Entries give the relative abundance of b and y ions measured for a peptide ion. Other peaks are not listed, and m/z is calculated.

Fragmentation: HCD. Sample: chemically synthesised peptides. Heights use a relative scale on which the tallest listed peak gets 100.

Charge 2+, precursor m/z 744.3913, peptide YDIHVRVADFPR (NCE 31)
175.1190 (14) (y1); 272.1717 (5) (y2); 279.0975 (2) (b2); 419.2401 (100) (y3); 529.2405 (6) (b4)
534.2671 (2) (y4); 535.2749 (2) (b9^2); 548.8041 (3) (y9^2); 605.3462 (99) (y10^2); 628.3090 (3) (b5)
662.8597 (1) (y11^2); 704.3726 (4) (y6); 784.4100 (2) (b6); 954.5156 (1) (b8); 1069.5425 (64) (b9)
1216.6110 (4) (b10); 1313.6637 (2) (b11)

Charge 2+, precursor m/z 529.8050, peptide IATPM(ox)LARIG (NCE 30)
185.1284 (33) (b2); 189.1234 (2) (y2); 286.1761 (14) (b3); 338.6942 (3) (y6^2); 345.2245 (4) (y3)
387.2206 (100) (y7^2); 416.2616 (7) (y4); 437.7444 (34) (y8^2); 529.3456 (44) (y5); 676.3810 (8) (y6)
714.3855 (3) (b7); 773.4338 (45) (y7); 874.4815 (13) (y8); 945.5186 (8) (y9)

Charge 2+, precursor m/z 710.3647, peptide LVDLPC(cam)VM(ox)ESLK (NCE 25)
147.1128 (1) (y1); 213.1598 (21) (b2); 328.1867 (76) (b3); 347.2289 (1) (y3); 441.2708 (14) (b4)
476.2715 (2) (y4); 490.2330 (36) (y8^2); 546.7750 (8) (y9^2); 604.2885 (2) (y10^2); 623.3069 (3) (y5)
653.8227 (2) (y11^2); 722.3753 (2) (y6); 882.4059 (5) (y7); 979.4587 (100) (y8); 1092.5427 (7) (y9)
1207.5697 (30) (y10)

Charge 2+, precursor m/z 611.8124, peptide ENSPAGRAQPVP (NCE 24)
116.0706 (59) (y1); 244.0928 (20) (b2); 312.1918 (13) (y3); 331.1248 (11) (b3); 446.7536 (13) (y9^2)
456.2201 (36) (b9^2); 504.7465 (44) (b10^2); 554.2807 (100) (b11^2); 892.4999 (37) (y9); 911.4330 (80) (b9)
1107.5542 (66) (b11)

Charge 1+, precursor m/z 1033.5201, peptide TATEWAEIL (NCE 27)
173.0921 (3) (b2); 274.1397 (3) (b3); 403.1823 (20) (b4); 589.2617 (38) (b5); 631.3450 (10) (y5)
660.2988 (50) (b6); 789.3414 (100) (b7); 902.4254 (60) (b8)

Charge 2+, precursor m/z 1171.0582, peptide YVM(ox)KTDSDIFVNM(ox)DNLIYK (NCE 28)
147.1128 (19) (y1); 263.1390 (31) (b2); 310.1761 (100) (y2); 410.1744 (50) (b3); 423.2602 (38) (y3)
536.3442 (12) (y4); 538.2694 (19) (b4); 639.3171 (25) (b5); 650.3872 (38) (y5); 754.3440 (31) (b6)
765.4141 (12) (y6); 841.3760 (12) (b7); 912.4495 (19) (y7); 956.4030 (38) (b8); 959.9317 (19) (b16^2)
966.4746 (25) (y16^2); 1026.4924 (75) (y8); 1039.9923 (38) (y17^2); 1069.4871 (50) (b9); 1089.5265 (12) (y18^2)
1098.0054 (12) (b18^2); 1125.5609 (38) (y9); 1216.5554 (31) (b10); 1272.6293 (75) (y10); 1315.6239 (38) (b11)
1385.7134 (38) (y11); 1500.7402 (19) (y12); 1587.7723 (31) (y13); 1702.7993 (25) (y14); 1803.8469 (31) (y15)

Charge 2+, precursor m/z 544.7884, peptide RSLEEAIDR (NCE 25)
175.1190 (100) (y1); 244.1404 (2) (b2); 290.1459 (3) (y2); 343.6770 (2) (b6^2); 357.2245 (2) (b3)
474.2671 (20) (y4); 486.2671 (13) (b4); 603.3097 (14) (y5); 615.3097 (20) (b5); 686.3468 (7) (b6)
799.4308 (11) (b7); 845.4363 (3) (y7); 914.4578 (73) (b8); 932.4683 (17) (y8)

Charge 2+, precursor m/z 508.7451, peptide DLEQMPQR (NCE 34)
175.1190 (47) (y1); 229.1183 (50) (b2); 303.1775 (7) (y2); 358.1609 (13) (b3); 400.2303 (100) (y3)
486.2195 (3) (b4); 531.2708 (61) (y4); 659.3293 (70) (y5); 788.3719 (86) (y6)